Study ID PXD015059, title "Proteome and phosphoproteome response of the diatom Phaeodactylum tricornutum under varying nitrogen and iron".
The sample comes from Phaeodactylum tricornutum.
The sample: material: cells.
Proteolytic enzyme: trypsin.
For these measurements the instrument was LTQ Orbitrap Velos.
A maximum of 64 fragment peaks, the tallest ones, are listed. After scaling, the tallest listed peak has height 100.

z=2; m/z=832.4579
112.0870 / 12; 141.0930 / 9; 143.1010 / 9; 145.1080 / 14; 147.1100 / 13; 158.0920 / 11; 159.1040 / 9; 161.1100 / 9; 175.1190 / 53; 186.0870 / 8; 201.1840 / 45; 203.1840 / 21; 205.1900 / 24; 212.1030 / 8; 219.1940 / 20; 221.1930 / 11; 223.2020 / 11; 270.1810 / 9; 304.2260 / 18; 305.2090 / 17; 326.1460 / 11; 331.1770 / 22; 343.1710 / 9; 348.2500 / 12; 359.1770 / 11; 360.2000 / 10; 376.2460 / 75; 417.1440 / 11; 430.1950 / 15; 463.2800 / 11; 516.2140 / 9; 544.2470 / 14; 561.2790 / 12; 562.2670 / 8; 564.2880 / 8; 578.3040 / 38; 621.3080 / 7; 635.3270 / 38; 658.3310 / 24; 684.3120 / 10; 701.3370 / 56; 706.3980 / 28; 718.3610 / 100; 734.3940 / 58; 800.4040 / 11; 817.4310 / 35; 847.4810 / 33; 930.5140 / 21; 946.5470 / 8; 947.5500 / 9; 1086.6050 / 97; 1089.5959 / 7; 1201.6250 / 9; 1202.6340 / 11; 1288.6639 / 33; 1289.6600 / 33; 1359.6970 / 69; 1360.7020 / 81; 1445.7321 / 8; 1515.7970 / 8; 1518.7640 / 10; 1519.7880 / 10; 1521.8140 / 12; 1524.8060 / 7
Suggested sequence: [+304.2054]-ASDGVIVPGGFGQR [0.99]
Modified residues: an iTRAQ 8-plex tag on the N-terminus
Monoisotopic mass: 1662.8996 Da
Error: +1.0 ppm
Cleavages seen: 11 of 13
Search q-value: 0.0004
Protein: CTP synthase (PHATRDRAFT_50034, B7GCP7)
Stretches of unproven order: G10-F11, G12-Q13
Peak assignments: y1 +R 175.1190 | y3 +GQ 360.2000 | y5 +GF 564.2880 | y6 +G 621.3080 | y7 +P 718.3610 | y8 +V 817.4310 | y9 +I 930.5140 | y11 +GV 1086.6050 | y12 +D 1201.6250 | y13 +S 1288.6639 | b1 +[+304.2054]-A 376.2460 | b2 +S 463.2800 | b3 +D 578.3040 | b4 +G 635.3270 | b5 +V 734.3940 | b6 +I 847.4810 | b7 +V 946.5470 | y1-NH3 158.0920 | y3-NH3 343.1710 | y7-NH3 701.3370 | y8-NH3 800.4040 | a1 348.2500 | a5 706.3980 | internal GQ 186.0870 | internal PGG 212.1030 | internal GVI 270.1810 | internal PGGFGQ 544.2470 | imm R-NH3 112.0870 | whole tag 305.2090 | b7 isotope 947.5500 | y12 isotope 1202.6340 | y13 isotope 1289.6600